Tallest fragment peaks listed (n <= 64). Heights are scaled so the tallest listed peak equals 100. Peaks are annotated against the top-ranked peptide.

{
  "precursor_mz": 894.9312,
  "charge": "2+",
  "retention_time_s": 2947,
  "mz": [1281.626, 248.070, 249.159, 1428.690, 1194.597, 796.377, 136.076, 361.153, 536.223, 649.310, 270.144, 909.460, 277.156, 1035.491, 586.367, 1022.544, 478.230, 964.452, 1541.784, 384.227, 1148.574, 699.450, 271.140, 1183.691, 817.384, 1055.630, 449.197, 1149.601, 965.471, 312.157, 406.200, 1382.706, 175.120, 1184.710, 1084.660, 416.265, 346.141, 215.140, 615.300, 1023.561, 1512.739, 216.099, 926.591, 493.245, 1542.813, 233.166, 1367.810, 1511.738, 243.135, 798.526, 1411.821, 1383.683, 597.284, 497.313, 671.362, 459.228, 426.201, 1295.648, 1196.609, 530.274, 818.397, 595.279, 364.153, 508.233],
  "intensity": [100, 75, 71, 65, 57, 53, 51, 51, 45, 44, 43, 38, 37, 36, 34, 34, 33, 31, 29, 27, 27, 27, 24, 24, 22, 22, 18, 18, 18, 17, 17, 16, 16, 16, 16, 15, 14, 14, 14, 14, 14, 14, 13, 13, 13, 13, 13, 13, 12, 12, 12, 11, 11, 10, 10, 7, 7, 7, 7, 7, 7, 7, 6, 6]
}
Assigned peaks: 175.120 = y1, 449.197 = y4, 536.223 = y5, 649.310 = y6, 796.377 = y7, 909.460 = y8, 1022.544 = y9, 1194.597 = y11, 1281.626 = y12, 1428.690 = y13, 1541.784 = y14, 248.070 = b2, 361.153 = b3
Shortlist:
1) SC(+57.02)LFSGDLLFLSGC(+57.02)GR: 0.90
Modified residues: carbamidomethylation on C2 and carbamidomethylation on C14; Chemical formula: C77H121N21O24S2; Monoisotopic mass: 1787.8335 Da; Error: +8.0 ppm; Matched intensity: 40%; Cleavages seen: 11 of 15; Source protein: Probable thioesterase PNKD (PNKD, Q8N490); Residues whose order the peaks leave open: S1-C2, G6-D7, G13-G15
Probably mixed in: AAQLIGTC(+57.02)SQNVAAIQEQVLGLGALR (3+), giving 271.140 = b3, 384.227 = b4, 586.367 = y6, 699.450 = y7

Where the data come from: The analysed material came from Homo sapiens. The sample: run type: fraction series; strain: MHCC97H; material: cells; health: hepatocellular carcinoma; method: Q Exactive, data-dependent LC-MS/MS; fraction: fraction 18. The fragmentation method was HCD.